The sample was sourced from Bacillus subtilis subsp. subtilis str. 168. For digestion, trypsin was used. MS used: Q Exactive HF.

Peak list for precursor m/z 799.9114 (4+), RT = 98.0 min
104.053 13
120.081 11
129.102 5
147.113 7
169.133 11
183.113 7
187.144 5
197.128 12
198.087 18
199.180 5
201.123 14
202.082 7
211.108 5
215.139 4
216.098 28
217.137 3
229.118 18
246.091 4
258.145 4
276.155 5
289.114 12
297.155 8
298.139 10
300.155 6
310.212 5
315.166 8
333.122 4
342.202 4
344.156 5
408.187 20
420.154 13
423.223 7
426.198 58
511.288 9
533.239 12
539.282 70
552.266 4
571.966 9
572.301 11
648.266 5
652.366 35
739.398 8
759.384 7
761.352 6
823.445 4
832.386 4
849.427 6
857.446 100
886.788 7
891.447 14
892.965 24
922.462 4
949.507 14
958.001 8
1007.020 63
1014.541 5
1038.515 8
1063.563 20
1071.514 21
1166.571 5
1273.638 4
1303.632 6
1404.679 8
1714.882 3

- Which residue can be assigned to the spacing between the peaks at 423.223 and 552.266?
  For a gap of 129.043, the match is glutamate (E), with residue mass 129.043.

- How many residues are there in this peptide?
  Number of residues: 28.

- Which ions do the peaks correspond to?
  immonium M (104.053), immonium F (120.081), y1-H2O (129.102), y1 (147.113), int(PV-CO) (169.133), a2 (183.113), int(IT-CO) (187.144), int(PV) (197.128), int(SQ-H2O) (198.087), int(IS) (201.123), int(SN) (202.082), b2 (211.108), int(IT) (215.139), int(SQ) (216.098), int(ID) (229.118), int(NM) (246.091), y2-H2O (258.145), y2 (276.155), int(SSN) (289.114), int(VSQ-H2O) (297.155), b3 (298.139), int(DLA) (300.155), int(PVI) (310.212), int(VSQ) (315.166), int(SNM) (333.122), int(IDL) (342.202), b4-H2O (408.187), int(SSNM) (420.154), y3 (423.223), b4 (426.198), a5 (511.288), b5 (539.282), y4 (552.266), y14 3+ (571.966), y14 3+ isotope (572.301), b6 (652.366), b7 (739.398), y12 2+ (759.384), y14 2+ (857.446), y23 3+ (886.788), y7 (891.447), y15 2+ (892.965), b9-H2O (922.462), y16 2+ (949.507), y17 2+ (1007.020), y8 (1038.515), y18 2+ (1063.563), b10 (1071.514), y9 (1166.571), y10 (1303.632), y11 (1404.679)

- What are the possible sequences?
  [Gln->pyro-Glu]-QVSQLISSNMIDLAPVITHQFPLEEFEK - 99%

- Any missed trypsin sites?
  Zero.

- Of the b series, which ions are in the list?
  b2, b3, b4, b5, b6, b7 and b10.